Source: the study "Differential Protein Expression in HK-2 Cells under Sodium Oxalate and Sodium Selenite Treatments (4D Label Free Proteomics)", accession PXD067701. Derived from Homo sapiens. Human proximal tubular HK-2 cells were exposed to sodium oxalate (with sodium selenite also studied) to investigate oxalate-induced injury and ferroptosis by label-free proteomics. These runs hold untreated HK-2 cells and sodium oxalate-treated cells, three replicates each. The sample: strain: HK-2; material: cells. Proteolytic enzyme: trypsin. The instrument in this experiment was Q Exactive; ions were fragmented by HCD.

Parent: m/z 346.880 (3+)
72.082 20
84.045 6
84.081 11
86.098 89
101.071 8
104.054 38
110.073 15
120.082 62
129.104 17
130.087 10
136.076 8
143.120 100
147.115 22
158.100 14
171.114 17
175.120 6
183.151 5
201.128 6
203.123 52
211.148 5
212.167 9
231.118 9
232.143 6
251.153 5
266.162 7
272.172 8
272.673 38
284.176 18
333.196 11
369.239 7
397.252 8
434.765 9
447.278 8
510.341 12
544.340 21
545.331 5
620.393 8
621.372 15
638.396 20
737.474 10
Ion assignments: {"y1 +K": 147.115, "y2 +H": 284.176, "y3 +L": 397.252, "y4 +L": 510.341, "y5 +Q": 638.396, "y6 +V": 737.474, "y6++": 369.239, "y7++ +M": 434.765, "b2 +GL": 171.114, "y1-H2O": 129.104, "y1-NH3": 130.087, "y2-H2O": 266.162, "y5-NH3": 621.372, "a2": 143.120, "MV-CO internal": 203.123, "MV internal": 231.118, "LH internal": 251.153, "imm V": 72.082, "imm Q-NH3": 84.045, "imm K-NH3": 84.081, "imm L/I": 86.098, "imm Q": 101.071, "imm M": 104.054, "imm H": 110.073}
Best hit: GLMVQLLHK (0.99)
Modified residues: none | Molecular formula: C47H83N13O11S | Theoretical neutral mass: 1037.6056 Da | Explained intensity: 71% | Cleavages seen: 7 of 8 | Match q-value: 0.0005 | From protein: Ribosomal RNA small subunit methyltransferase NEP1 (EMG1, Q92979) | Measured neutral mass: 1037.618 Da | Residues whose order the peaks leave open: G1-L2